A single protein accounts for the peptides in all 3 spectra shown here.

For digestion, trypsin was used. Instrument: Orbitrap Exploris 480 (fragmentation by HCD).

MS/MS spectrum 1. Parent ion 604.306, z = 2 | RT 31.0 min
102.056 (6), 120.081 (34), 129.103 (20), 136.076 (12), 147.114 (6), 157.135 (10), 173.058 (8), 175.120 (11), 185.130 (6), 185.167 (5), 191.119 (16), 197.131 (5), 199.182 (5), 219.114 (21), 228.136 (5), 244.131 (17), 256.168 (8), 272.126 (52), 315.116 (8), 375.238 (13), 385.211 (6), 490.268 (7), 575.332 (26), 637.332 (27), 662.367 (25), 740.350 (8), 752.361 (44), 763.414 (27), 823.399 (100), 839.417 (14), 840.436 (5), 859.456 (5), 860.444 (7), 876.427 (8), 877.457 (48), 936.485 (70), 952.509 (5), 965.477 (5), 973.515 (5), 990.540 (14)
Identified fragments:
175.120	y(1)
375.238	y(3)
490.268	y(4)
637.332	y(5)
752.361	y(6)
823.399	y(7)
936.485	y(8)
173.058	b(2)
272.126	b(3)
385.211	b(4)
244.131	a(3)
157.135	int(IA-28)
185.130	int(IA)
120.081	F immonium
Call: DGVIADFDVTR, 99%
Likely co-fragmented peptide: FAINTSPFVGR [z=2] - b(2) 219.114, y(5) 575.332, y(6) 662.367, y(7) 763.414, y(8) 877.457, y(9) 990.540

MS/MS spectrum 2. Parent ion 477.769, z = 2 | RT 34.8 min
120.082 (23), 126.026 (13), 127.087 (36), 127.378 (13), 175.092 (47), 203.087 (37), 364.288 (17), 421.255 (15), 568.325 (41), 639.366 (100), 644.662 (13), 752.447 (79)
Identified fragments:
421.255	y(3)
568.325	y(4)
639.366	y(5)
752.447	y(6)
203.087	b(2)
175.092	a(2)
120.082	F immonium
Call: AMIAFFVR, 99%

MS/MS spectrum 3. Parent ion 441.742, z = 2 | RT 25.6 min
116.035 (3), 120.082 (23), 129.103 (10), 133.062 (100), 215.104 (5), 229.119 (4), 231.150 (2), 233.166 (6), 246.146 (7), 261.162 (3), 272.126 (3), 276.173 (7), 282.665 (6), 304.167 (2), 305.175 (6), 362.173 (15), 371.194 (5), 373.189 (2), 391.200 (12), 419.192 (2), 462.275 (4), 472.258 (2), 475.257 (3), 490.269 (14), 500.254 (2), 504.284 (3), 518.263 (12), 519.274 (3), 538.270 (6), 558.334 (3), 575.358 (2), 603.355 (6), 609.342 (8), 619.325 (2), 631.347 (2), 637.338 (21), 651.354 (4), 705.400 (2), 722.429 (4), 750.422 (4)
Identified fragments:
133.062	y(1)
246.146	y(2)
276.173	b(2)
391.200	b(3)
490.269	b(4)
637.338	b(5)
750.422	b(6)
116.035	y(1)-17
229.119	y(2)-17
475.257	y(4)-17
373.189	b(3)-18
472.258	b(4)-18
619.325	b(5)-18
462.275	a(4)
609.342	a(5)
722.429	a(6)
215.104	int(DV)
233.166	int(FI-28)
261.162	int(FI)
362.173	int(DVF)
120.082	F immonium
Call: FKDVFIN, 98%

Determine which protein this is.
Cell shape-determining protein MreB (mreB, A0A4P6HJF6, Solidesulfovibrio carbinolicus).

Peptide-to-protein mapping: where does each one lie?
DGVIADFDVTR (75-85), AMIAFFVR (86-93), FKDVFIN (335-341).

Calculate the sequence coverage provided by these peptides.
Coverage by residue: 26 of 341 (8%).